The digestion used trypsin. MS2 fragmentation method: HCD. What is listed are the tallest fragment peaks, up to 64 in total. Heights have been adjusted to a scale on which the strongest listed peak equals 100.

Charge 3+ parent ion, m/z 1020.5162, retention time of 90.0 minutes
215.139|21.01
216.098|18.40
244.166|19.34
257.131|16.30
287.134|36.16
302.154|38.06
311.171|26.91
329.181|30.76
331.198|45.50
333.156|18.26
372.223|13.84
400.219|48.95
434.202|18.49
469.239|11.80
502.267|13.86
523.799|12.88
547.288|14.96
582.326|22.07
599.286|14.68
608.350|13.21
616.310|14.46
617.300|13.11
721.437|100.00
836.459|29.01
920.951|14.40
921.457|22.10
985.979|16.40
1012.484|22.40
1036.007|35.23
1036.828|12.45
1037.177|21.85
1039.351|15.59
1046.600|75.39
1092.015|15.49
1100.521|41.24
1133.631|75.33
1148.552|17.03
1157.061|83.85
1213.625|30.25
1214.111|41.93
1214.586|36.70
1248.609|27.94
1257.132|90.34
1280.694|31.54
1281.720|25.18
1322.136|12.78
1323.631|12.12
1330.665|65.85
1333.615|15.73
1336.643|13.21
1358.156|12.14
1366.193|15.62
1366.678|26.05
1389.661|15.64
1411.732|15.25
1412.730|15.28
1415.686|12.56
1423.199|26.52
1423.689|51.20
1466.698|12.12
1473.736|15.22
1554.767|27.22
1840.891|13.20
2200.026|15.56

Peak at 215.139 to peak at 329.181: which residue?
Spacing 114.042 -> asparagine (N), residue mass 114.043.

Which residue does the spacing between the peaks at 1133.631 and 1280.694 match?
gap=147.063; residue=phenylalanine (F); residue mass=147.068

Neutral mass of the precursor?
Neutral mass = 3 × (m/z − 1.00728) = 3058.527 Da.

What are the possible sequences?
ITNAFSIIETENSNNMFSPLDLRASFK (90%)

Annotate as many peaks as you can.
b2 215.139; internal TN 216.098; internal TNA 287.134; b3-H2O 311.171; b3 329.181; internal NAF 333.156; a4 372.223; b4 400.219; internal TNAF 434.202; y9^2 523.799; b5 547.288; y5 608.350; b6-H2O 616.310; b6-NH3 617.300; y6 721.437; y7 836.459; y16^2 920.951; y16^2 M+1 921.457; y18^2 1036.007; y9 1046.600; y19-NH3^2 1092.015; y19^2 1100.521; y10 1133.631; y20-NH3^2 1148.552; y20^2 1157.061; y21^2 1213.625; y22-NH3^2 1248.609; y22^2 1257.132; y11 1280.694; y23-NH3^2 1322.136; y23^2 1330.665; y24^2 1366.193; y12 1411.732; y12 M+1 1412.730; y25^2 1423.199; y25^2 M+1 1423.689; y26^2 1473.736; y16 1840.891; y19 2200.026

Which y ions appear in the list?
y5, y6, y7, y9, y10, y11, y12, y16, y18, y19, y20, y21, y22, y23, y24, y25 and y26.

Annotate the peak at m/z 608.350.
The m/z 608.350 peak is y5, meaning the last 5 residues (RASFK), charge 1+.

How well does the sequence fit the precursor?
m/z (calc) = 1020.5096; error = +6.5 ppm.